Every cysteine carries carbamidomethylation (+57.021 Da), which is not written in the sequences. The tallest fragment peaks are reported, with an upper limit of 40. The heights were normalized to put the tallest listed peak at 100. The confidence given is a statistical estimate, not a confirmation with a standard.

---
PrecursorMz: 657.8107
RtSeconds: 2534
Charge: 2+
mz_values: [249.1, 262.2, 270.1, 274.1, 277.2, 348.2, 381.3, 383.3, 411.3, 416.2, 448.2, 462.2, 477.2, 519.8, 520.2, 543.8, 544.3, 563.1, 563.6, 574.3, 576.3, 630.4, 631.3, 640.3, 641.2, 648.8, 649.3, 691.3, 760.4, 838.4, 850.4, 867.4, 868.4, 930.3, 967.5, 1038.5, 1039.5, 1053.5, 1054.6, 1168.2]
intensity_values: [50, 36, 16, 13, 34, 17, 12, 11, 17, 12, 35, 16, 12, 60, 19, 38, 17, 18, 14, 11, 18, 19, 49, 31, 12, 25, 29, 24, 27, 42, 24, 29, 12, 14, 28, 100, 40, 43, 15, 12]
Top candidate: YLAEFKDGEDK
How sure: 99%
Calculated monoisotopic mass: 1313.6139 Da
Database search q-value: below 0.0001
Organism: Prymnesium parvum
Neutral mass: 1313.607 Da
Peak annotations:
m/z 262.2: y2
m/z 448.2: y4
m/z 563.1: y5
m/z 691.3: y6
m/z 838.4: y7
m/z 967.5: y8
m/z 1038.5: y9
m/z 519.8: y9(2+)
m/z 277.2: b2
m/z 348.2: b3
m/z 477.2: b4
m/z 867.4: b7
m/z 1053.5: b9
m/z 850.4: b7-NH3
m/z 249.1: a2
m/z 648.8: prec-H2O(2+)
m/z 868.4: b7 isotope
m/z 1039.5: y9 isotope
m/z 1054.6: b9 isotope

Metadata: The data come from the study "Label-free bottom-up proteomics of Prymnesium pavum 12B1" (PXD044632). Material from Prymnesium parvum was analysed. Sample conditions: strain: 12B1; material: lyophilized cell pellet; extract: tryptic peptides (urea/SDS lysate). Digestion of the proteins employed trypsin. Fragment spectra were generated by CID and measured on Orbitrap Fusion. MS2 resolution: low (0.5 m/z tolerance).